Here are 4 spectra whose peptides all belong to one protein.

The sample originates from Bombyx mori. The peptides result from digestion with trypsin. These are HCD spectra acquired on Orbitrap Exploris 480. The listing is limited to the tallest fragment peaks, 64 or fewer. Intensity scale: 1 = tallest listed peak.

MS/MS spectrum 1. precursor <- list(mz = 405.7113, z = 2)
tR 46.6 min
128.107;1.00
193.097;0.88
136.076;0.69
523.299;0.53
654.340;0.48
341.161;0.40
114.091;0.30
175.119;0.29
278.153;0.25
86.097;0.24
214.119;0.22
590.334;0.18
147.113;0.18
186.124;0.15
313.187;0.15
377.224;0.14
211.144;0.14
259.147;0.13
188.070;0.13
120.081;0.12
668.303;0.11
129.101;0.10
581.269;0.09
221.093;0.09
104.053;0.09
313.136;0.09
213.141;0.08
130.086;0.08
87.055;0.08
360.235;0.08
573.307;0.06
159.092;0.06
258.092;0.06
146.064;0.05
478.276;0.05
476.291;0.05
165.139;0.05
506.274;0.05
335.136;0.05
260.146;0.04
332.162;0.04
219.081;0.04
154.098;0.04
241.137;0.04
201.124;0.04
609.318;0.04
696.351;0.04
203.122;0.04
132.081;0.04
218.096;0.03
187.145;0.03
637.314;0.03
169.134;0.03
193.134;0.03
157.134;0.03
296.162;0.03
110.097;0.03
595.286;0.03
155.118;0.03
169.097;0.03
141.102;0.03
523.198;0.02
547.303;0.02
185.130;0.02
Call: GYNVVMK
Posterior probability: 99%
Other possibilities: none found
Ions assigned: 147.11 is y1, 278.15 is y2, 377.22 is y3, 476.29 is y4, 590.33 is y5, 221.09 is b2, 335.14 is b3, 130.09 is y1-NH3, 260.15 is y2-H2O, 573.31 is y5-NH3, 193.10 is a2, 313.19 is internal NVV, 87.06 is immonium N, 104.05 is immonium M, 136.08 is immonium Y

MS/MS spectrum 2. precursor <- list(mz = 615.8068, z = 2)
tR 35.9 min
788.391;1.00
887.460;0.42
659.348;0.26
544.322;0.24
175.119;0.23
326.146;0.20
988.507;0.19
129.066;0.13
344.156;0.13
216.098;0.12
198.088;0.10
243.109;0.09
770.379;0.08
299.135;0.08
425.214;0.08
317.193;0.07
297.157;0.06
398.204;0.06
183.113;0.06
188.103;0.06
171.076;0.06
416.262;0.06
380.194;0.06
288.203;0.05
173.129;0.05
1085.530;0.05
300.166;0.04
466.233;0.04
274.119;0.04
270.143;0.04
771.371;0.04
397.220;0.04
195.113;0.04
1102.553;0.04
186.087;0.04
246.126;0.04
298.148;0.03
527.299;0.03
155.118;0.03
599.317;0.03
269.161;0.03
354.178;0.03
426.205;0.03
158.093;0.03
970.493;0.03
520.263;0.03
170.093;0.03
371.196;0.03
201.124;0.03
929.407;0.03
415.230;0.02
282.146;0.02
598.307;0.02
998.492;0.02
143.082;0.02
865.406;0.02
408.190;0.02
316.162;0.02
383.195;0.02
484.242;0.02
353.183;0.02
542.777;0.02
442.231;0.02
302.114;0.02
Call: GANTVEDQQLR
Posterior probability: 99%
Other possibilities: none found
Ions assigned: 175.12 is y1, 288.20 is y2, 416.26 is y3, 544.32 is y4, 659.35 is y5, 788.39 is y6, 887.46 is y7, 988.51 is y8, 1102.55 is y9, 129.07 is b2, 243.11 is b3, 344.16 is b4, 158.09 is y1-NH3, 527.30 is y4-NH3, 770.38 is y6-H2O, 771.37 is y6-NH3, 970.49 is y8-H2O, 1085.53 is y9-NH3, 542.78 is y9-H2O 2+, 326.15 is b4-H2O, 425.21 is b5-H2O, 316.16 is a4, 173.13 is internal TV-CO, 183.11 is internal TV-H2O, 186.09 is internal AN, 188.10 is internal NT-CO, 198.09 is internal NT-H2O, 201.12 is internal TV, 216.10 is internal NT

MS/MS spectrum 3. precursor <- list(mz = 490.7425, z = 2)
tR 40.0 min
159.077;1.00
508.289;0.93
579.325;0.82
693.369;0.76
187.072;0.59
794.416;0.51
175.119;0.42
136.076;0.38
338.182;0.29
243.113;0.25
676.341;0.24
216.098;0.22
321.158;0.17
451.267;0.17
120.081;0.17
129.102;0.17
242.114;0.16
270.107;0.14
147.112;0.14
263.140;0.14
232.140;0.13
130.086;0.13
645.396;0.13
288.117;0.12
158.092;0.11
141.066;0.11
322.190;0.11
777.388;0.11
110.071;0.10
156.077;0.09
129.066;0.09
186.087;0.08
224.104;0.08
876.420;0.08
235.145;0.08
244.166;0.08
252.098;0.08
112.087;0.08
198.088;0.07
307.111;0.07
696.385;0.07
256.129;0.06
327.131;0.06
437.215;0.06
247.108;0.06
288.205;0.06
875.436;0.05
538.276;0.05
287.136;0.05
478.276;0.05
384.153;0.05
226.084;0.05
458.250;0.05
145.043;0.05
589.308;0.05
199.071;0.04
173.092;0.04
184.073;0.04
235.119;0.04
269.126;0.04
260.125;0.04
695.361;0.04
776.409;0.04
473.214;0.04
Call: DATNAGLYR
Posterior probability: 99%
Other possibilities: none found
Ions assigned: 175.12 is y1, 338.18 is y2, 451.27 is y3, 508.29 is y4, 579.33 is y5, 693.37 is y6, 794.42 is y7, 187.07 is b2, 288.12 is b3, 158.09 is y1-NH3, 321.16 is y2-NH3, 676.34 is y6-NH3, 776.41 is y7-H2O, 777.39 is y7-NH3, 270.11 is b3-H2O, 384.15 is b4-H2O, 159.08 is a2, 260.13 is a3, 129.07 is internal AG, 173.09 is internal AT, 186.09 is internal NA, 198.09 is internal TN-H2O, 216.10 is internal TN, 269.13 is internal ATN-H2O, 287.14 is internal ATN, 112.09 is immonium R-NH3, 136.08 is immonium Y

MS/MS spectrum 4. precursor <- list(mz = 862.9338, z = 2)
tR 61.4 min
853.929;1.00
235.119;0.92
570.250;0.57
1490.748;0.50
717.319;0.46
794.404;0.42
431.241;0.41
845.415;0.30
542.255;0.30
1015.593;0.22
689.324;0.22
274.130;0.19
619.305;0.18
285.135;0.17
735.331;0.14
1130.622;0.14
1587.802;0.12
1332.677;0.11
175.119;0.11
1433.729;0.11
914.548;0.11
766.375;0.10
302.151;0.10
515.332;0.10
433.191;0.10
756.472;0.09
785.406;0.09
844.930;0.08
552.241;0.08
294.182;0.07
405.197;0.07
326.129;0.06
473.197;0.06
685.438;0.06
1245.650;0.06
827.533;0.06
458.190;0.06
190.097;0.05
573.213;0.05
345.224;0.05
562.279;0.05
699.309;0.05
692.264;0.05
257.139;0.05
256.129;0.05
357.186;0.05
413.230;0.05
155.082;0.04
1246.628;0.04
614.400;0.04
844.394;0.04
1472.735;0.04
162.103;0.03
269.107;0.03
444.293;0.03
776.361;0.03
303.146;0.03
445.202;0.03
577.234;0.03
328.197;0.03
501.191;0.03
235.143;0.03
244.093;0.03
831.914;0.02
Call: HPGTSDDTSAAAVAVGLR
Posterior probability: 99%
Other possibilities: none found
Ions assigned: 175.12 is y1, 345.22 is y3, 444.29 is y4, 515.33 is y5, 614.40 is y6, 685.44 is y7, 756.47 is y8, 914.55 is y10, 1015.59 is y11, 1130.62 is y12, 1245.65 is y13, 1332.68 is y14, 1433.73 is y15, 1490.75 is y16, 1587.80 is y17, 794.40 is y17 2+, 235.12 is b2, 328.20 is y3-NH3, 1472.74 is y16-H2O, 785.41 is y17-H2O 2+, 274.13 is b3-H2O, 577.23 is b6-H2O, 692.26 is b7-H2O, 853.93 is p-H2O 2+, 155.08 is internal PG, 256.13 is internal PGT, 458.19 is internal PGTSD, 573.21 is internal PGTSDD

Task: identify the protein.
Trifunctional enzyme subunit alpha, mitochondrial (692820, Q2F686).

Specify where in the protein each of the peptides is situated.
GYNVVMK (382-388), DATNAGLYR (389-397), HPGTSDDTSAAAVAVGLR (512-529), GANTVEDQQLR (664-674).

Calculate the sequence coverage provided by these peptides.
Sequence coverage: 45/762 residues, 6%.